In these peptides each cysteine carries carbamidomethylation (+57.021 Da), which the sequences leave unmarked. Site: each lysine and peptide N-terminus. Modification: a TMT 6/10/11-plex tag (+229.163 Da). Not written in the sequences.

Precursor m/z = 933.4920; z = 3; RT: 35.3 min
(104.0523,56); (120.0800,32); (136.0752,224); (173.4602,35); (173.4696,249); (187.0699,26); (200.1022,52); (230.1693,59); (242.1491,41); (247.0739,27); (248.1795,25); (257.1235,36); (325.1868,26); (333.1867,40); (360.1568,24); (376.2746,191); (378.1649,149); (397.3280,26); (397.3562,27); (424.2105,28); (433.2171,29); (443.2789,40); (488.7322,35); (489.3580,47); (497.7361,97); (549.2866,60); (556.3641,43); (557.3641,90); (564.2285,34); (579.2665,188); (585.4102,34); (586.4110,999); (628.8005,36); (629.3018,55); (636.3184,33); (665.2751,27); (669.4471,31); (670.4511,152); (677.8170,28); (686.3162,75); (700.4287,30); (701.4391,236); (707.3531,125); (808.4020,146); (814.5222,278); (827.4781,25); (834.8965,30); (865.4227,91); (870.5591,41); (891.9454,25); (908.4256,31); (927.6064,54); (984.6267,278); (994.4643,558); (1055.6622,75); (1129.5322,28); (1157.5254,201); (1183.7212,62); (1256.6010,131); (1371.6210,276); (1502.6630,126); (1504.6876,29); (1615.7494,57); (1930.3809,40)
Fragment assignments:
mz,ion
586.41,y3
994.46,b8
984.63,y7
814.52,y5
1371.62,b11
701.44,y4
136.08,immonium Y
1157.53,b9
376.27,y1
378.16,internal YVD
808.40,b6
1256.60,b10
1502.66,b12
707.35,b5
865.42,b7
1055.66,y8
1183.72,y9
549.29,b3
230.17,tag ion
1615.75,b13
104.05,immonium M
927.61,y6
200.10,internal QA
489.36,y2
242.15,internal IQ
257.12,internal QAG
636.32,b4
120.08,immonium F
1129.53,a9
247.07,internal DM
187.07,internal GE
360.16,internal DMI
Hits:
  GFN[Deamidated]SATGEYVDMIQAGILDPLK (95%)
Modified residues: deamidation on N3
Formula: C120[13C]8H202N26[15N]2O39S
Calculated monoisotopic mass: 2797.4614 Da
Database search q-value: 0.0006
Source protein: Mitochondrial heat shock protein 60-like protein (CTHT_0006080, G0RYB3)
Organism: Chaetomium thermophilum
Neutral mass: 2797.454 Da
Order not shown by the fragments: G1-N3

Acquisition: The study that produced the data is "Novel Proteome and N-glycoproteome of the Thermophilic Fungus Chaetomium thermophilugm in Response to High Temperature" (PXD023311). The biological material was derived from Thermochaetoides thermophila. The sample was digested using trypsin. Spectra from Q Exactive Plus, fragmentation method HCD.